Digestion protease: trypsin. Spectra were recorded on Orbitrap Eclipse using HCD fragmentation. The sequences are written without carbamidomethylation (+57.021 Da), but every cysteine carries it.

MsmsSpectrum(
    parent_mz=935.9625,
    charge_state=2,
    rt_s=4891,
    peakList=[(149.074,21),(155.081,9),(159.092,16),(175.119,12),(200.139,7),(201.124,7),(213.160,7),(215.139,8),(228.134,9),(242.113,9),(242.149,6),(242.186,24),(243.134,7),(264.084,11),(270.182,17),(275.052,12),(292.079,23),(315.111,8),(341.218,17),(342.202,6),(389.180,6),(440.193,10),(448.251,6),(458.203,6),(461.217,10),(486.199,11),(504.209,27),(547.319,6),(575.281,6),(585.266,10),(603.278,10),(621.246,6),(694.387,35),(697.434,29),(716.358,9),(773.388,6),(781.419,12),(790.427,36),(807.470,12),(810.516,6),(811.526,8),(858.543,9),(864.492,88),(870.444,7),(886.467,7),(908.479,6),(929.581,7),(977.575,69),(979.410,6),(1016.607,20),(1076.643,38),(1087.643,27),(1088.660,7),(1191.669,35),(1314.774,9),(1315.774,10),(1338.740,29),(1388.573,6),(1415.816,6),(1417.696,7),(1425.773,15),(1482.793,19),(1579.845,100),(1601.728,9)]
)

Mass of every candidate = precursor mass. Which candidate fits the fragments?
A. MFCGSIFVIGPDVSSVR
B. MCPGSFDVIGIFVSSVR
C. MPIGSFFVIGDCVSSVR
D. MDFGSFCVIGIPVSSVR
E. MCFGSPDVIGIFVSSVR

MCPGSFDVIGIFVSSVR, listed as B. Per candidate, the matched b and y ions number 4 for A, 16 for B, 4 for C, 4 for D and 13 for E.

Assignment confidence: 0.99
Identified fragments: 155.081 internal-PG; 175.119 y1; 213.160 internal-VI; 242.113 internal-PGS; 264.084 a2; 270.182 internal-VIG; 292.079 b2; 315.111 internal-CPG; 389.180 internal-PGSF; 448.251 y4; 504.209 internal-PGSFD; 547.319 y5; 603.278 internal-PGSFDV; 694.387 y6; 781.419 y15-18^2+; 790.427 y15^2+; 807.470 y7; 864.492 y8; 870.444 y16^2+; 977.575 y9; 1076.643 y10; 1191.669 y11; 1338.740 y12; 1425.773 y13; 1482.793 y14; 1579.845 y15